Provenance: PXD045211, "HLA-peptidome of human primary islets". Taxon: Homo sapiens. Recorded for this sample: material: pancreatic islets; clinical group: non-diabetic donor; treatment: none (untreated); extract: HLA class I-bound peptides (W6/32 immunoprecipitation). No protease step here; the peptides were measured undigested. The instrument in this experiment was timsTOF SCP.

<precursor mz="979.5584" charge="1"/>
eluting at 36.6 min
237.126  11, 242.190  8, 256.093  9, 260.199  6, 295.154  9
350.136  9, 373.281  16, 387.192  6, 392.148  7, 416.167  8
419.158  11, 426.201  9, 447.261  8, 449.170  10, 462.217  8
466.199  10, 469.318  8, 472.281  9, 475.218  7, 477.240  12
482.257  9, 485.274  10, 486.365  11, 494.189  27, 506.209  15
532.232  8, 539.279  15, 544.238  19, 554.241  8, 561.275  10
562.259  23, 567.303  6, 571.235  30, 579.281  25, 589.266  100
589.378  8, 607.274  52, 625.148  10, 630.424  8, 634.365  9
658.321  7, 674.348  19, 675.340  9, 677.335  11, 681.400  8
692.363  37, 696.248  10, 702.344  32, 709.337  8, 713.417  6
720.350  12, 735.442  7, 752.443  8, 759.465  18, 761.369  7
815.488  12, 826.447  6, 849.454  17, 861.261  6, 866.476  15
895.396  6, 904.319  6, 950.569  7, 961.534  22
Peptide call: GYEGSLIKL - near certain
Precursor mass error: +12.8 ppm | Neutral mass: 978.551 Da | Order not fixed by the main ion series: G1-Y2, G4-S5, K8-L9
Matched peaks:
242.190	y2-H2O
260.199	y2
350.136	b3
373.281	y3
387.192	int(EGSL)
466.199	a5
486.365	y4
494.189	b5
579.281	a6
589.266	b6-H2O
607.274	b6
630.424	y6
692.363	a7
702.344	b7-H2O
720.350	b7
759.465	y7
961.534	precursor-H2O